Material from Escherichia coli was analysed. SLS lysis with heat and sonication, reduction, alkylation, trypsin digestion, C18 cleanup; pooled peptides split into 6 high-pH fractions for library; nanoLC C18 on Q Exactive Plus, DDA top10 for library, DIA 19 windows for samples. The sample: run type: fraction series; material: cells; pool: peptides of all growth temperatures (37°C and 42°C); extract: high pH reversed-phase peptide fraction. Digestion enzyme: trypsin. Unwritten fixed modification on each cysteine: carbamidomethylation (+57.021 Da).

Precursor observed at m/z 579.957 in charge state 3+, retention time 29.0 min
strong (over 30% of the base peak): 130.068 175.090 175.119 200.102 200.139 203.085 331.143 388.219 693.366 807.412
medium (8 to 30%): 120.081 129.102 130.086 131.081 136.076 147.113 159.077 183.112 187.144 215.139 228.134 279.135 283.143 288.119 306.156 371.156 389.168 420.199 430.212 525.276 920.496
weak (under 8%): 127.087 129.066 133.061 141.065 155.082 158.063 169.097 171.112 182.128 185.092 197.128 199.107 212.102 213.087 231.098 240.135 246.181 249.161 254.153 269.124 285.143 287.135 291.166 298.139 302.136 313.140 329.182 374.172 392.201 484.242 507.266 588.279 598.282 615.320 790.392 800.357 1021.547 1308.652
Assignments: y1 +K = 147.113 | y3 +GS = 291.166 | y4 +P = 388.219 | y5 +H = 525.276 | y7 +PA = 693.366 | y8 +N = 807.412 | y9 +I = 920.496 | y10 +T = 1021.547 | y13 +SAE = 1308.652 | b2 +MA = 203.085 | b3 +Q = 331.143 | b4 +V = 430.212 | b6 +SA = 588.279 | y1-H2O = 129.102 | y1-NH3 = 130.086 | y5-H2O = 507.266 | b8-H2O = 800.357 | a2 = 175.090 | PG-CO internal = 127.087 | SA-CO internal = 131.081 | SA-H2O internal = 141.065 | PG internal = 155.082 | SA internal = 159.077 | PA internal = 169.097 | TI-CO internal = 187.144 | TI-H2O internal = 197.128 | AQ internal = 200.102 | QV-CO internal = 200.139 | NP internal = 212.102 | ET-H2O internal = 213.087 | TI internal = 215.139 | QV internal = 228.134 | ET internal = 231.098 | SAE internal = 288.119 | AET internal = 302.136 | PAH internal = 306.156 | TIN internal = 329.182 | SAET internal = 389.168 | NPAH internal = 420.199
First choice: MAQVSAETINPAHPGSK
Certainty: near certain, 99%
Elemental formula: C73H120N22O25S | Intensity explained: 73% | Backbone bonds with an ion: 12 of 16 | Protein: Protease 3 (ptrA, Q8X6M8) | Protein positions: 181-197 | Taxon: Escherichia coli